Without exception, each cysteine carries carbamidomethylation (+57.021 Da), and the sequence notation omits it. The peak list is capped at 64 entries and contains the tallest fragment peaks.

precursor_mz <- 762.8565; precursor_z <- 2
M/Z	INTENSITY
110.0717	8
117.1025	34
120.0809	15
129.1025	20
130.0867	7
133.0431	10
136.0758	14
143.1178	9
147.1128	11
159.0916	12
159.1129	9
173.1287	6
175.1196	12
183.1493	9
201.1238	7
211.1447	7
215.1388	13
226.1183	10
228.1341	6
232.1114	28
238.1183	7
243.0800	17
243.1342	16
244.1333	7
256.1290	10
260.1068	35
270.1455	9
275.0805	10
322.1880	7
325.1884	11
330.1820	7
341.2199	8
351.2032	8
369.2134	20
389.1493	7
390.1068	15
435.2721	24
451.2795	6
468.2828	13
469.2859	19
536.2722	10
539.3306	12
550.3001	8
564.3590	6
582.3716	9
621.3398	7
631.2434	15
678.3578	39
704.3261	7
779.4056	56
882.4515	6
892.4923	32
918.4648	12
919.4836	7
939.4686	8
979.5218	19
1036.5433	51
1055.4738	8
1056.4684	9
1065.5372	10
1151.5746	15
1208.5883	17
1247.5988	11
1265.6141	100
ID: VCGGDGSLTGADLFR [99%]
PTMs: only the fixed ones
Formula: C63H101N19O23S
Bonds covered: 13 of 14
Precursor neutral mass: 1523.698 Da
Assigned peaks:
- 120.0809: immonium F
- 133.0431: immonium C(cam)
- 173.1287: internal SL-CO
- 175.1196: y1
- 201.1238: internal SL
- 215.1388: internal LT
- 232.1114: a2
- 260.1068: b2
- 275.0805: internal CGG
- 322.1880: y2
- 390.1068: internal CGGD
- 435.2721: y3
- 550.3001: y4
- 621.3398: y5
- 678.3578: y6
- 704.3261: y14-H2O^2+
- 779.4056: y7
- 892.4923: y8
- 979.5218: y9
- 1036.5433: y10
- 1151.5746: y11
- 1208.5883: y12
- 1247.5988: y13-H2O
- 1265.6141: y13

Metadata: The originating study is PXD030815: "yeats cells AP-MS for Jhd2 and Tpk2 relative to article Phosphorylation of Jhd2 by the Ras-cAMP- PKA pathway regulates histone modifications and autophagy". Organism: Saccharomyces cerevisiae. Peptides were generated by digestion with trypsin. Fragmentation was carried out by HCD, with Q Exactive HF as the instrument.